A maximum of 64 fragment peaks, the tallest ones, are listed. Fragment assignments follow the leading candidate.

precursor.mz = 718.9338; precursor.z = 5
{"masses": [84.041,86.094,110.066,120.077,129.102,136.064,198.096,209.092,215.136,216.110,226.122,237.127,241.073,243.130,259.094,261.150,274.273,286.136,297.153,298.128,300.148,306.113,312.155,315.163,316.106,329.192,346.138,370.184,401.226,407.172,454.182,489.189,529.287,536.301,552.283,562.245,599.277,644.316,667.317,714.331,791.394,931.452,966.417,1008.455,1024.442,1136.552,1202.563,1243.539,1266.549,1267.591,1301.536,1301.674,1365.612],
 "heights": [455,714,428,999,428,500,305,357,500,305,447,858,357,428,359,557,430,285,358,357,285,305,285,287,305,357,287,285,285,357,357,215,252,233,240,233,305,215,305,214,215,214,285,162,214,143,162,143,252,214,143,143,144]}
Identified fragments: y4 (552.28); y5 +D (667.32); y10 (1266.55); y11 +V (1365.61); b3 +VTN (315.16); b6 +LTD (644.32); b9 +YGC(cam) (1024.44); y1-18 (129.10); y8-64 (966.42); b3-18 (297.15); imm L/I (86.09)
Peptide matches: {"VTNLTDYGC(cam)FVEIEEGVEGLVHVSEM(ox)DW(kyn)TNK": "40%"}

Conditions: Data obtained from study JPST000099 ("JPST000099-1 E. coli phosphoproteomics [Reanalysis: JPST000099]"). Species sampled: Escherichia coli. Recorded for this sample: extract: phosphopeptide enrichment. The protein sample was treated with trypsin for digestion. The mass spectrometer used for acquisition was TripleTOF 5600.